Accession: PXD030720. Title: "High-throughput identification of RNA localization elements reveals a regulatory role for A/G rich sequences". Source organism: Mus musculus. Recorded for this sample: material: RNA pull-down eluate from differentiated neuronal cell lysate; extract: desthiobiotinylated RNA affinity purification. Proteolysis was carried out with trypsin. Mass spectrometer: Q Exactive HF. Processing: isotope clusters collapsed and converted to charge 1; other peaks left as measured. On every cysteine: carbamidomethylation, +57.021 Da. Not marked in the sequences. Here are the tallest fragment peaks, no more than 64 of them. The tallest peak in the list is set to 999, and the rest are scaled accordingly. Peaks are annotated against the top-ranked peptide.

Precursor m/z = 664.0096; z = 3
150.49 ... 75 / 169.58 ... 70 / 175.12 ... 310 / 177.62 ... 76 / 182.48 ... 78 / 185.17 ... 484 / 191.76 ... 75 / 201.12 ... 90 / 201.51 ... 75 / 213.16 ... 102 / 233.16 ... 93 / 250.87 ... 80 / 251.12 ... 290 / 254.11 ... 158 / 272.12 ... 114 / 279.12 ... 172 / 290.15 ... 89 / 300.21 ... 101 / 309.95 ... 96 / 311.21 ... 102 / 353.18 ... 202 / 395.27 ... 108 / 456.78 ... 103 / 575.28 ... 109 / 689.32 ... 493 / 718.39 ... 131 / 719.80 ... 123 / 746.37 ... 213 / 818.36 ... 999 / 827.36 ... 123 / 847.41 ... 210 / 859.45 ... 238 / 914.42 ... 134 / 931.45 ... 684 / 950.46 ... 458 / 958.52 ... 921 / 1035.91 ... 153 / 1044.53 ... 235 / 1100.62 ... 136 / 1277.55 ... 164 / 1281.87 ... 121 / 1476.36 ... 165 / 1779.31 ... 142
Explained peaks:
y1 +R	175.12
y2 +D	290.15
y5 +GDI	575.28
y6 +N	689.32
y7 +E	818.36
y8 +L	931.45
y9 +L	1044.53
b2 +IV	213.16
b8	847.41
y4-NH3^2	251.12
y8-NH3	914.42
a2	185.17
Proposed peptide: IVEAFGTEVLLENGDIDR
Estimated confidence: almost certain
Modified residues: none | Chemical formula: C87H140N22O31 | Precursor error: +0.7 ppm | Explained intensity: 46% | Bond coverage: 9 of 17 | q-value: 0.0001 | Protein match: Dephospho-CoA kinase domain-containing protein (Dcakd, Q8BHC4) | Position in protein: 49-66 | Stretches of unproven order: I1-V2, E3-E8, G14-I16